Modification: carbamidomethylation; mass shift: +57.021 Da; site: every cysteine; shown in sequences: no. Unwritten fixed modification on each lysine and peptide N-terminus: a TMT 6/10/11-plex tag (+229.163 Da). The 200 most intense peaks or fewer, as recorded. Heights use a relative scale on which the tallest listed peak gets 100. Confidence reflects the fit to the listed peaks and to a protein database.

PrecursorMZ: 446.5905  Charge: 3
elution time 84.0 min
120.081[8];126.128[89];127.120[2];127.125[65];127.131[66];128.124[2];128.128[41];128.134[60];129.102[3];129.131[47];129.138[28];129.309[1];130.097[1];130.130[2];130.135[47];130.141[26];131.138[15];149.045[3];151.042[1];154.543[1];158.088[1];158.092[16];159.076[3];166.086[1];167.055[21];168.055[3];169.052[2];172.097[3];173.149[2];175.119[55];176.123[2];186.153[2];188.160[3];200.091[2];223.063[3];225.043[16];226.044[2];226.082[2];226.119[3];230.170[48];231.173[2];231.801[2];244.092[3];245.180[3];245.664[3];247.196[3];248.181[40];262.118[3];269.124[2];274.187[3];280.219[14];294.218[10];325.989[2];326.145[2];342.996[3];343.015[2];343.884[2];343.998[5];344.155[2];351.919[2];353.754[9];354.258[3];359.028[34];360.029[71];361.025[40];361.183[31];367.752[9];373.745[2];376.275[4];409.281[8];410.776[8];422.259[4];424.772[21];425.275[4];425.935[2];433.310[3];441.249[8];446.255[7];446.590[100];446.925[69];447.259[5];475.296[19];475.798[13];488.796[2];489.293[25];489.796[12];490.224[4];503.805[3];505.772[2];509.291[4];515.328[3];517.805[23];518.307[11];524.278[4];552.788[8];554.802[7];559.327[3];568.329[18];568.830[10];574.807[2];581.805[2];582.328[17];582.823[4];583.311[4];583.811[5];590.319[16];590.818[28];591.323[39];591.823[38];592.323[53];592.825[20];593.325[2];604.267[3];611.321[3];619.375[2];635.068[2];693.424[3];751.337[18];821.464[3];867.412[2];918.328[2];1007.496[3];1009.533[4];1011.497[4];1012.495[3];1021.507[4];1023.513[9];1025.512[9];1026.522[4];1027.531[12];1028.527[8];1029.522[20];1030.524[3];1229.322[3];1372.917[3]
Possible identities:
- KFNEGER, 99%
Modifications: only the fixed ones; Theoretical neutral mass: 1336.7505 Da; Intensity explained: 56%; Backbone bonds with an ion: 6 of 6; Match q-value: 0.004; Source protein: Myosin-9 (MYH9, P35579); Species: Homo sapiens; Observed mass: 1336.750 Da; Termini: one end was not made by the enzyme; Residues whose order the peaks leave open: none
Explained peaks: 175.119 is y1 | 361.183 is y3 | 490.224 is y4 | 604.267 is y5 | 751.337 is y6 | 294.218 is b1 2+ | 367.752 is b2 2+ | 424.772 is b3 2+ | 489.293 is b4 2+ | 517.805 is b5 2+ | 582.328 is b6 2+ | 158.092 is y1-NH3 | 344.155 is y3-NH3 | 509.291 is b5-NH3 2+ | 446.590 is p 3+ | 120.081 is immonium F | 230.170 is intact tag | 126.128 is reporter | 127.120 is reporter | 127.125 is reporter | 127.131 is reporter | 128.124 is reporter | 128.128 is reporter | 128.134 is reporter | 129.131 is reporter | 129.138 is reporter | 130.130 is reporter | 130.135 is reporter | 130.141 is reporter | 131.138 is reporter | 176.123 is y1 isotope | 231.173 is intact tag isotope | 425.275 is b3 2+ isotope | 446.925 is p 3+ isotope | 447.259 is p 3+ 2nd isotope | 489.796 is b4 2+ isotope | 518.307 is b5 2+ isotope

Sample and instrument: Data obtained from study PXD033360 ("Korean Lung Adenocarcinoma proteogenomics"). Sample origin: Homo sapiens. Cryo-pulverized tissue lysed in 8 M urea, reduced, alkylated, LysC/trypsin digested, TMT 10-plex labelled, high-pH reversed-phase fractionated (24 fractions), nanoLC C18 50 cm, 180 min gradient, Q Exactive DDA HCD. Conditions of this sample: material: lung tissue; clinical group: never-smoker lung adenocarcinoma without EGFR or ALK alteration; extract: tryptic peptides, high-pH reversed-phase fraction, global proteome; fraction: 23. Digested with trypsin. Fragment spectra were generated by HCD and measured on Q Exactive.